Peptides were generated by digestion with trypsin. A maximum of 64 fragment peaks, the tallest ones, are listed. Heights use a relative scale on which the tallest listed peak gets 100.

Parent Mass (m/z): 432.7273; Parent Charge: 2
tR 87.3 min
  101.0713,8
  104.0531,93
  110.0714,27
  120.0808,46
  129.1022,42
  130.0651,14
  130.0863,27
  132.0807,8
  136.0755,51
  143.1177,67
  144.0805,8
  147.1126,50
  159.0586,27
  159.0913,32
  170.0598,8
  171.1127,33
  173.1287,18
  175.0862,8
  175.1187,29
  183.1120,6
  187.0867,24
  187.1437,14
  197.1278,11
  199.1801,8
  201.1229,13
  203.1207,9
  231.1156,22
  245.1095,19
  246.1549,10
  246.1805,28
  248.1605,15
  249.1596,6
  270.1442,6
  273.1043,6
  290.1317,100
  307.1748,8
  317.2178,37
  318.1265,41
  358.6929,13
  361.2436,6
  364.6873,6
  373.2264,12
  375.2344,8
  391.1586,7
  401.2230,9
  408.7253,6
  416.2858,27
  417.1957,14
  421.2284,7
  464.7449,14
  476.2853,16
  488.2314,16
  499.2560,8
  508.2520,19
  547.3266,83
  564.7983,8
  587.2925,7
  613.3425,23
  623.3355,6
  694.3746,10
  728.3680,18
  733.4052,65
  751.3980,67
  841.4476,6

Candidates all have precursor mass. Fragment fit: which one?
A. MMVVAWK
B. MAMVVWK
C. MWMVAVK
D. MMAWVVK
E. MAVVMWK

C

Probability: 99%
Matched peaks: 104.0531: M immonium, 129.1022: y1-18, 130.0863: y1-17, 147.1126: y1, 159.0913: W immonium, 203.1207: MV-28 internal, 231.1156: MV internal, 246.1805: y2, 290.1317: a2, 317.2178: y3, 318.1265: b2, 358.6929: y6-17^2, 401.2230: MVAV internal, 416.2858: y4, 417.1957: WMV internal, 488.2314: WMVA internal, 547.3266: y5, 733.4052: y6
Probable second peptide in the scan: GLLSSLDHTSIR, charge 3, m/z 433.57; its peaks: 171.1127: b2, 175.1187: y1, 375.2344: y3, 476.2853: y4, 613.3425: y5, 728.3680: y6, 841.4476: y7